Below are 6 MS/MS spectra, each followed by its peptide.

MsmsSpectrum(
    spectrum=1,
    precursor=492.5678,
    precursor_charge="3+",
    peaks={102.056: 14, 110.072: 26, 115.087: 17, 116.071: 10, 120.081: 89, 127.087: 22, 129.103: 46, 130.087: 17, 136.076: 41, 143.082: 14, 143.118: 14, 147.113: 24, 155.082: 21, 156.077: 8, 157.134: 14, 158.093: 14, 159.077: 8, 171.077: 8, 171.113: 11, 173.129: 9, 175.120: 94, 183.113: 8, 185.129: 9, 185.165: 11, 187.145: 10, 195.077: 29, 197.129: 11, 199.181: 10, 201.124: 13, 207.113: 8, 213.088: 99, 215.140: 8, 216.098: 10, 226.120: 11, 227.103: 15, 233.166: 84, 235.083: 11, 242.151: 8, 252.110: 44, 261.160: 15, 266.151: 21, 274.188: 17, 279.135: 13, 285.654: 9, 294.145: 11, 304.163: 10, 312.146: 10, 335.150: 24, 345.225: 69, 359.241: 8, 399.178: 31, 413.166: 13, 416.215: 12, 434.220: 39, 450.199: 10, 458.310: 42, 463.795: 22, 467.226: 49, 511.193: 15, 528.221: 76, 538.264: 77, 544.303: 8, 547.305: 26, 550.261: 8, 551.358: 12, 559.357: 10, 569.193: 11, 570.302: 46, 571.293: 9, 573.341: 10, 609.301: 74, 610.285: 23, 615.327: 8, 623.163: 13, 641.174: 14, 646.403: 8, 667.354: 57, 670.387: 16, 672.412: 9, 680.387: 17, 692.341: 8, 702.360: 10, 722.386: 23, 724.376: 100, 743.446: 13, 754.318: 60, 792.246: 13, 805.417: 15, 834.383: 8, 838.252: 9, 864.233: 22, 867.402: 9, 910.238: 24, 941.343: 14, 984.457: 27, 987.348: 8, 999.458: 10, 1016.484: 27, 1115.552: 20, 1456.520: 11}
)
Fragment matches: 175.120: y1 | 304.163: y2 | 467.226: y3 | 538.264: y4 | 609.301: y5 | 722.386: y6 | 252.110: b2 | 399.178: b3 | 528.221: b4 | 754.318: b6 | 867.402: b7 | 158.093: y1-NH3 | 450.199: y3-NH3 | 235.083: b2-NH3 | 511.193: b4-NH3 | 102.056: imm E | 110.072: imm H | 120.081: imm F | 136.076: imm Y
Candidates: {"NHFEPEIAAYER": "99%"}
Modifications: none; Bond coverage: 9 of 11

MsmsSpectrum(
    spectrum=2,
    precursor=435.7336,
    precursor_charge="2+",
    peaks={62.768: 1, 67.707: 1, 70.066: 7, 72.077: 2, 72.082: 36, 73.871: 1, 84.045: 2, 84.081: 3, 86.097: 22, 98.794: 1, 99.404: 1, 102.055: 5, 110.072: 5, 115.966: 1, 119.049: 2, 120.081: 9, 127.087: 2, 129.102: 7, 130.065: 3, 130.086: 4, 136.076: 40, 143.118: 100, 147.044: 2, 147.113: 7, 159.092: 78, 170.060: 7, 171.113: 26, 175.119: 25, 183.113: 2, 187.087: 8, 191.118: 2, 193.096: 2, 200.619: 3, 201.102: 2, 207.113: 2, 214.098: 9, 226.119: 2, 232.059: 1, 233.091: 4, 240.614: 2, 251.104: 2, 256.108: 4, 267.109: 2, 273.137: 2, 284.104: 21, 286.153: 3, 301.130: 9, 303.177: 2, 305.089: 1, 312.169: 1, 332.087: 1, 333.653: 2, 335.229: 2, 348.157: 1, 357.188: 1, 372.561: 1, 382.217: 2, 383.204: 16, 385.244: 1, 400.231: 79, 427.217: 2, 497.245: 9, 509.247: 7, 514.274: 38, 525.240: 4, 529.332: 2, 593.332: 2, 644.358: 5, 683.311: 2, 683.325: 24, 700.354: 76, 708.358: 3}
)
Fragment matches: 175.119: y1 | 303.177: y2 | 400.231: y3 | 514.274: y4 | 700.354: y5 | 171.113: b2 | 286.153: y2-NH3 | 382.217: y3-H2O | 383.204: y3-NH3 | 497.245: y4-NH3 | 683.325: y5-NH3 | 143.118: a2 | 427.217: parent-NH3++ | 226.119: int PQ | 273.137: int WN-CO | 301.130: int WN | 70.066: imm P | 72.082: imm V | 84.045: imm Q-NH3 | 159.092: imm W
Candidates: {"AVWNPQR": "99%"}
Modifications: none; Bond coverage: 5 of 6

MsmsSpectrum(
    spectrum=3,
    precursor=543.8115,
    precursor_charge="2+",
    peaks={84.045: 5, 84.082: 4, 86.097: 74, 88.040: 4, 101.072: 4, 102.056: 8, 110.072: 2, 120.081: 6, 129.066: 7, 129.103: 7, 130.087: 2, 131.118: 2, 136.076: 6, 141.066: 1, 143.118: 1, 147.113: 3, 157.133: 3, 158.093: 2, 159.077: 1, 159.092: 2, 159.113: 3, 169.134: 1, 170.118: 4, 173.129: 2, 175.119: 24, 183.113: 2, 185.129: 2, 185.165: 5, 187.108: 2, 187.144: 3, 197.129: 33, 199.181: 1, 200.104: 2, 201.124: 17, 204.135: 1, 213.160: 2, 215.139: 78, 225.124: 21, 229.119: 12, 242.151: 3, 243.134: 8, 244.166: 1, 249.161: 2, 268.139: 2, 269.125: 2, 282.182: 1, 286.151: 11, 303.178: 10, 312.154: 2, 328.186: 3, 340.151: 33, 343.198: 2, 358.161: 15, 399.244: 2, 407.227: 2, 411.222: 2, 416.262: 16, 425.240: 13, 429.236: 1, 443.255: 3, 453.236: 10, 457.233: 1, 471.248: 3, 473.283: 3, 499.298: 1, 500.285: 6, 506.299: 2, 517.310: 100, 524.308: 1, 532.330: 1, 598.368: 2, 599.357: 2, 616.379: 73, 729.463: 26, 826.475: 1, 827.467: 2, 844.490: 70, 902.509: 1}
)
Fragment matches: 175.119: y1 | 303.178: y2 | 416.262: y3 | 517.310: y4 | 616.379: y5 | 729.463: y6 | 844.490: y7 | 243.134: b2 | 358.161: b3 | 471.248: b4 | 158.093: y1-NH3 | 286.151: y2-NH3 | 499.298: y4-H2O | 500.285: y4-NH3 | 598.368: y5-H2O | 599.357: y5-NH3 | 826.475: y7-H2O | 827.467: y7-NH3 | 225.124: b2-H2O | 340.151: b3-H2O | 453.236: b4-H2O | 102.056: a1 | 215.139: a2 | 173.129: int VT-CO | 183.113: int VT-H2O | 185.165: int LV-CO | 201.124: int VT | 213.160: int LV | 229.119: int ID | 242.151: int LQ | 328.186: int DLV | 343.198: int TLQ | 429.236: int DLVT | 84.045: imm E-H2O | 86.097: imm L/I | 88.040: imm D | 101.072: imm Q
Candidates: {"EIDLVTLQR": "99%"}
Modifications: none; Bond coverage: 7 of 8

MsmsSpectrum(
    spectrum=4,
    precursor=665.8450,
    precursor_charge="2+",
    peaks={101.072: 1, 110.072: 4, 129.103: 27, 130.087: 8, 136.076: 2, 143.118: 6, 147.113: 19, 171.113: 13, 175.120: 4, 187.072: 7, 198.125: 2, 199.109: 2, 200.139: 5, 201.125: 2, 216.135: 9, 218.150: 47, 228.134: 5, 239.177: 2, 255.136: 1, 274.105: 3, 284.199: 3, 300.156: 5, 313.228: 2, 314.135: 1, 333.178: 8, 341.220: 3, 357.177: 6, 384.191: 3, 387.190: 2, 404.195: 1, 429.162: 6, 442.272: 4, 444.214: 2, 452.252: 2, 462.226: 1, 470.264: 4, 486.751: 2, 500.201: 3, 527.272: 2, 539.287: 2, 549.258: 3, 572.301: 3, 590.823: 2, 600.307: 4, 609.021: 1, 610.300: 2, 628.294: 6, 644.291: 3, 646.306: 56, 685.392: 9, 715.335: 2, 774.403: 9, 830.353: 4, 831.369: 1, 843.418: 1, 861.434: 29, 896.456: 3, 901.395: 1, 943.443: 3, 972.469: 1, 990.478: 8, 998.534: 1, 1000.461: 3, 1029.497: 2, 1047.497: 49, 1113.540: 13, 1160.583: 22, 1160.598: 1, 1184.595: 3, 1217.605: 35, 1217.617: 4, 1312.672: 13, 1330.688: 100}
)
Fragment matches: 147.113: y1 | 218.150: y2 | 333.178: y3 | 462.226: y4 | 549.258: y5 | 646.306: y6 | 774.403: y7 | 861.434: y8 | 990.478: y9 | 1047.497: y10 | 1160.583: y11 | 1217.605: y12 | 171.113: b2 | 284.199: b3 | 341.220: b4 | 470.264: b5 | 685.392: b7 | 1113.540: b11 | 1184.595: b12 | 129.103: y1-H2O | 130.087: y1-NH3 | 200.139: y2-H2O | 201.125: y2-NH3 | 444.214: y4-H2O | 628.294: y6-H2O | 843.418: y8-H2O | 972.469: y9-H2O | 1029.497: y10-H2O | 600.307: y12-H2O++ | 452.252: b5-H2O | 539.287: b6-H2O | 143.118: a2 | 1330.688: parent | 187.072: int GE | 198.125: int SK-H2O | 216.135: int SK | 228.134: int GLG | 274.105: int GES | 300.156: int LGE | 314.135: int PSE | 357.177: int GLGE | 387.190: int LGES | 429.162: int PSED | 500.201: int PSEDA
Candidates: {"LGLGESKPSEDAK": "99%"}
Modifications: none; Bond coverage: 12 of 12

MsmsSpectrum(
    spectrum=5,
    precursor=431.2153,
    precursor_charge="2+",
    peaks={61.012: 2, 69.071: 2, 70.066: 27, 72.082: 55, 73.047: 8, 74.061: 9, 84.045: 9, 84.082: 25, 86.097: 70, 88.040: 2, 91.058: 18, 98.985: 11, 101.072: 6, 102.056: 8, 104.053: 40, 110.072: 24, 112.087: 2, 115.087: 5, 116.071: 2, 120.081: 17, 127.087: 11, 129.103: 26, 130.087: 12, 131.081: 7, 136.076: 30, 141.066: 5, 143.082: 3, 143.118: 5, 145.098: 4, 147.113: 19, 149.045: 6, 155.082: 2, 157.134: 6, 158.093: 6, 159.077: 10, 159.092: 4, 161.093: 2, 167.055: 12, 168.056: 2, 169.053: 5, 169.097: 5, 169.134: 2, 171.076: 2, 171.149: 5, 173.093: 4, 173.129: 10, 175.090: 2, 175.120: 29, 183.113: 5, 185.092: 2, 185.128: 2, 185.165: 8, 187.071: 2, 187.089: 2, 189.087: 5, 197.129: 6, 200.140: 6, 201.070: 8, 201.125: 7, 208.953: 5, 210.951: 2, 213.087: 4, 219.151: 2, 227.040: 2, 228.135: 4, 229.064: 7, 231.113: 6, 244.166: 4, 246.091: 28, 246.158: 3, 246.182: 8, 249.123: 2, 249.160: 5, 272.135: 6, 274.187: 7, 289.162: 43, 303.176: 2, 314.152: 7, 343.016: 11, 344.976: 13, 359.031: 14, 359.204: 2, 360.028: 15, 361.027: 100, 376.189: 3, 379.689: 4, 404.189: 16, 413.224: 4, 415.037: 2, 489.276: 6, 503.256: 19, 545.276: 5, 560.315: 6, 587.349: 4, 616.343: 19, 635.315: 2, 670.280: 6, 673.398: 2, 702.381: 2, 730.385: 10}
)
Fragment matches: 175.120: y1 | 289.162: y2 | 404.189: y3 | 503.256: y4 | 616.343: y5 | 730.385: y6 | 246.091: b2 | 158.093: y1-NH3 | 272.135: y2-NH3 | 229.064: b2-NH3 | 72.082: imm V | 86.097: imm L/I | 88.040: imm D | 104.053: imm M | 112.087: imm R-NH3
Candidates: {"MNIVDNR": "99%"}
Modifications: none; Bond coverage: 6 of 6

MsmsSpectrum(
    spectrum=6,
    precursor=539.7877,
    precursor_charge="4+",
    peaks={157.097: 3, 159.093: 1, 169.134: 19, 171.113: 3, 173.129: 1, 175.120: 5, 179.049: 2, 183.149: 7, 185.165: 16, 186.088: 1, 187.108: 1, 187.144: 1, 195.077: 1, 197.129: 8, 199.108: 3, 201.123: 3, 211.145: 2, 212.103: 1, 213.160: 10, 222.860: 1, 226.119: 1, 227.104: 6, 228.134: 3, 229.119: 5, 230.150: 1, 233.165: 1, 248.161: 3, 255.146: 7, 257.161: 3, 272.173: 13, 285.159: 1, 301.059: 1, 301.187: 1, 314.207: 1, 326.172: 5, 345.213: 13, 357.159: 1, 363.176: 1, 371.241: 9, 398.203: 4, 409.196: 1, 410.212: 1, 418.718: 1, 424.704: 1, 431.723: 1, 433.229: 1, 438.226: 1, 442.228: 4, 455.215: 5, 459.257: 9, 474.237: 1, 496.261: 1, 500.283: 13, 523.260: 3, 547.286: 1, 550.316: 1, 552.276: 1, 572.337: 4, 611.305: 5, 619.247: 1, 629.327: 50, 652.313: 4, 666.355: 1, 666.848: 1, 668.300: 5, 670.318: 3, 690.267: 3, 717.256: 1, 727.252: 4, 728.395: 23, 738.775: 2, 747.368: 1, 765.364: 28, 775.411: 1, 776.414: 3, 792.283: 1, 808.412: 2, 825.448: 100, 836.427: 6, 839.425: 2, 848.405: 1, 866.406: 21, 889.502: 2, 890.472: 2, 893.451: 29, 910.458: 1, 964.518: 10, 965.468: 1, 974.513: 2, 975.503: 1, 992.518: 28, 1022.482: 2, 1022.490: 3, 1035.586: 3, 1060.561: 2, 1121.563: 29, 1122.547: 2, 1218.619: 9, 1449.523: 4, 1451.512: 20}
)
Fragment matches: 175.120: y1 | 272.173: y2 | 371.241: y3 | 500.283: y4 | 629.327: y5 | 728.395: y6 | 825.448: y7 | 1035.586: y9 | 523.260: b5 | 652.313: b6 | 836.427: b8 | 418.718: b8++ | 893.451: b9 | 992.518: b10 | 1121.563: b11 | 1218.619: b12 | 666.355: b13++ | 255.146: y2-NH3 | 226.119: b2-H2O | 227.104: b2-NH3 | 363.176: b3-H2O | 438.226: b9-H2O++ | 974.513: b10-H2O | 552.276: b11-H2O++ | 964.518: a10 | 157.097: int GV | 169.134: int PV-CO | 183.149: int PL-CO | 197.129: int PV | 201.123: int VE-CO | 211.145: int PL | 228.134: int AGV | 229.119: int VE | 326.172: int VEP | 455.215: int PVEE
Candidates: {"DKHAAELAGVEPLPVEEVPR": "99%"}
Modifications: none; Bond coverage: 14 of 19

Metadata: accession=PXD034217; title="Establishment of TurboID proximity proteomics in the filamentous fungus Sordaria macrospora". The analysed material came from Sordaria macrospora. Protease used: trypsin. The mass spectrometer used for acquisition was Q Exactive HF. Where isotope peaks gave a fragment's charge, it was converted to its singly charged m/z.